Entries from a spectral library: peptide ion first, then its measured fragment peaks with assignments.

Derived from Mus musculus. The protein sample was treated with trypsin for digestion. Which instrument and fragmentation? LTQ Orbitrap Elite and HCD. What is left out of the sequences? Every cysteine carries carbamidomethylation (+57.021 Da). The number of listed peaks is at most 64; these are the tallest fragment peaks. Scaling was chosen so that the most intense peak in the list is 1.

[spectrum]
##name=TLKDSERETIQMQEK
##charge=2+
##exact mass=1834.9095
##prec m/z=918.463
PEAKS
129.10=1.00 "y1-H2O",
130.09=0.11 "y1-NH3",
147.11=0.26 "y1",
175.12=0.12,
178.28=0.29,
187.14=0.52 "a2",
204.13=0.23,
213.16=0.24,
215.14=0.11 "b2",
230.15=0.13,
240.13=0.12,
258.11=0.12 "int QE",
258.14=0.28 "y2-H2O",
260.20=0.24,
276.16=0.28 "y2",
303.20=0.10,
375.23=0.11,
386.20=0.13 "y3-H2O",
387.19=0.27 "y3-NH3",
389.15=0.12 "int MQE",
404.21=0.19 "y3",
447.14=0.17,
458.26=0.15 "b4",
462.26=0.33,
535.25=0.28 "y4",
577.28=0.16,
641.28=0.14,
646.30=0.10 "y5-NH3",
651.33=0.14 "b11 2+",
659.29=0.52,
663.32=0.19 "y5",
673.30=0.11,
689.84=0.19 "y11 2+",
706.33=0.24,
716.86=0.13 "b12 2+",
725.37=0.11,
725.87=0.13,
740.37=0.13,
744.38=0.11,
772.38=0.25 "b13-NH3 2+",
780.89=0.13 "b13 2+",
802.89=0.15 "y13-NH3 2+",
811.40=0.34 "y13 2+",
845.41=0.30 "b14 2+",
865.94=0.14,
896.45=0.16,
896.95=0.23,
897.47=0.25,
900.46=0.37,
903.73=0.13,
905.73=0.12,
909.44=0.38 "p-H2O 2+",
909.95=0.67 "p-NH3 2+",
1145.61=0.25 "a10",
1173.61=0.33 "b10",
1218.54=0.13,
1301.67=0.46 "b11",
1302.62=0.14,
1378.66=0.19 "y11",
1404.71=0.27 "a12",
1432.70=0.32 "b12",
1476.66=0.14 "y12-NH3",
1493.69=0.13 "y12",
1560.76=0.19 "b13"
Confidence: 99%

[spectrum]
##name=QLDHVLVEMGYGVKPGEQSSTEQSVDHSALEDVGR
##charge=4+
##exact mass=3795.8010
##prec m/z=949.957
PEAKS
129.10=0.52,
136.08=0.14 "imm. Y",
175.12=0.07 "y1",
178.28=0.15,
214.15=0.09 "a2",
232.14=0.05 "y2",
253.09=0.06 "int DH",
331.21=0.41 "y3",
339.17=0.05 "b3-H2O",
352.16=0.06 "int DHV",
446.24=0.10 "y4",
449.21=0.08,
477.21=0.16 "b4-NH3",
492.25=0.16 "y9 2+",
494.24=0.08 "b4",
548.28=0.08,
549.76=0.05 "y10 2+",
565.31=0.05 "a5",
575.29=0.11,
576.28=0.17 "b5-NH3",
593.30=0.15 "b5",
688.37=0.16 "y6",
706.39=0.07 "b6",
743.34=0.10 "y21 3+",
759.40=0.15 "y7",
780.37=0.06,
786.04=0.10 "y22 3+",
788.43=0.09 "b7-NH3",
805.46=0.07 "b7",
846.43=0.27 "y8",
917.48=0.07 "b8-NH3",
934.49=0.08 "b8",
941.45=0.10,
941.70=0.14,
945.46=0.14 "p-H2O 4+",
945.71=0.57 "p-NH3 4+",
945.95=1.00 "p-NH3 4+ 13C",
946.20=0.89 "p-NH3 4+ 13C2",
955.44=0.11,
983.49=0.21 "y9",
998.46=0.09,
1031.16=0.05 "y29 3+",
1031.48=0.14 "y29 3+ 13C",
1065.53=0.05 "b9",
1065.97=0.06 "y20 2+",
1066.50=0.10,
1068.84=0.13 "y30 3+",
1098.52=0.19 "y10",
1102.19=0.08,
1105.52=0.16,
1106.00=0.15 "y21-NH3 2+",
1114.51=0.69 "y21 2+",
1122.55=0.07,
1178.56=0.07 "y22 2+",
1197.58=0.06 "y11",
1245.52=0.06,
1268.59=0.05 "b11-NH3",
1284.61=0.09 "y12",
1325.62=0.09 "b12-NH3",
1342.64=0.07 "b12",
1367.15=0.05,
1423.68=0.07,
1424.69=0.12 "b13-NH3",
1441.71=0.08 "b13"
Confidence: 99%

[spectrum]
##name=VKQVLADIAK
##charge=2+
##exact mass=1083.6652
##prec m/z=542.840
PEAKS
120.08=0.05,
129.10=1.00 "y1-H2O",
130.09=0.08 "y1-NH3",
136.08=0.26,
147.11=0.16 "y1",
159.09=0.03,
171.11=0.05,
175.12=0.05,
178.29=0.13,
183.15=0.04,
185.16=0.04,
217.14=0.04,
218.15=0.05 "y2",
228.13=0.03,
228.17=0.18 "b2",
244.17=0.08,
270.18=0.05,
279.10=0.05,
285.15=0.05,
331.23=0.04 "y3",
356.23=0.11 "b3",
384.22=0.03,
418.76=0.05,
420.25=0.04 "y8-H2O 2+",
428.25=0.05 "y4-H2O",
428.75=0.09,
440.28=0.04,
446.26=0.04 "y4",
447.27=0.06,
448.74=0.05,
449.24=0.07,
453.23=0.03,
486.28=0.13,
490.79=0.12,
493.30=0.20 "y9 2+",
494.80=0.09,
517.30=0.06 "y5",
536.63=0.03,
539.34=0.05,
546.30=0.06,
547.81=0.10,
555.30=0.05,
574.31=0.05,
599.80=0.03,
605.32=0.06,
612.82=0.12,
630.38=0.11 "y6",
647.33=0.04,
656.35=0.04,
661.34=0.03,
663.84=0.03,
669.85=0.13,
720.39=0.03,
726.39=0.21,
729.45=0.21 "y7",
739.46=0.04,
748.89=0.06,
775.92=0.03,
804.43=0.14,
839.48=0.08,
840.48=0.16 "y8-NH3",
855.50=0.04,
856.50=0.11,
857.51=0.37 "y8"
Confidence: 99%

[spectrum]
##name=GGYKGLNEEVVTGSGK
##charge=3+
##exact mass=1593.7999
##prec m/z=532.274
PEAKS
120.08=0.71,
129.10=0.76 "y1-H2O",
130.07=0.10,
130.09=0.13 "y1-NH3",
136.08=0.58 "imm. Y",
147.11=0.23 "y1",
155.08=0.09,
173.13=0.40,
175.12=0.76,
178.28=0.57,
186.12=0.10 "y2-H2O",
189.10=0.13,
197.13=0.08,
201.12=0.17,
204.13=0.13 "y2",
212.14=0.09,
217.10=0.29,
223.16=0.10,
226.12=0.09,
234.12=0.88,
235.06=0.11,
255.15=0.32,
262.12=0.16,
272.17=0.19,
274.66=0.08,
288.20=0.60,
291.17=0.11 "y3",
314.15=0.12,
348.19=0.41 "y4",
449.24=0.82 "y5",
474.73=0.09,
486.49=0.08,
500.28=0.24,
508.29=0.10,
514.25=0.12,
515.23=0.42,
548.30=1.00 "y6",
565.58=0.09,
573.09=0.15,
576.32=0.21 "b6",
582.30=0.12,
607.60=0.11,
612.33=0.10,
614.29=0.14,
619.34=0.14,
628.34=0.18,
629.35=0.35,
647.37=0.59 "y7",
690.35=0.19 "b7",
696.85=0.15,
701.32=0.17,
705.37=0.10,
743.35=0.13,
744.36=0.19,
753.40=0.08,
800.39=0.35,
801.39=0.93 "b8-H2O",
819.41=0.29,
848.39=0.21,
862.43=0.10,
931.42=0.14 "b9-NH3",
948.45=0.26 "b9",
951.40=0.15,
958.44=0.38
Confidence: 99%

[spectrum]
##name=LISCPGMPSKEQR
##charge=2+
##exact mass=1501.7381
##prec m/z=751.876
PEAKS
129.10=0.03,
133.04=0.05 "imm. C(cam)",
139.05=0.02,
155.08=0.07 "int PG",
172.11=0.02,
175.12=0.06 "y1",
178.28=0.05,
199.18=0.45 "a2",
213.03=0.04,
220.08=0.05 "int SC-CO",
227.18=0.28 "b2",
248.07=0.12 "int SC",
286.09=0.02,
286.12=0.05 "int PGM",
296.20=0.05 "b3-H2O",
303.18=0.16 "y2",
313.19=0.03 "int PSK",
313.22=0.03,
314.21=0.10 "b3",
315.11=0.05 "int CPG",
331.24=0.04,
343.14=0.04 "int ISC-H2O",
361.15=0.02 "int ISC",
371.14=0.03,
372.70=0.05 "y6 2+",
384.13=0.02,
389.15=0.02,
399.21=0.01,
402.15=0.04 "int SCPG",
428.23=0.02,
432.22=0.04 "y3",
438.22=0.02 "y7 2+",
446.15=0.02 "int CPGM",
456.23=0.04 "b4-H2O",
466.74=0.02 "y8 2+",
474.24=0.02 "b4",
512.26=0.02,
515.18=0.02,
515.26=0.44 "y9 2+",
533.18=0.02,
560.32=0.03 "y4",
586.27=0.02 "y10-H2O 2+",
586.77=0.04 "y10-NH3 2+",
595.28=0.13 "y10 2+",
598.30=0.02 "int PGMPSK",
628.26=0.02,
638.79=0.15 "y11 2+",
647.35=0.04 "y5",
695.34=0.03 "y12 2+",
695.84=0.03 "y12 2+ 13C",
709.34=0.02,
727.37=0.05 "y6-NH3",
742.88=0.03 "p-H2O 2+",
744.40=0.70 "y6",
855.41=0.02,
875.44=0.06 "y7",
932.46=0.16 "y8",
1011.51=0.02 "y9-H2O",
1012.49=0.06 "y9-NH3",
1029.52=1.00 "y9",
1172.52=0.02 "y10-NH3",
1189.54=0.08 "y10",
1259.57=0.02,
1276.58=0.36 "y11"
Confidence: 99%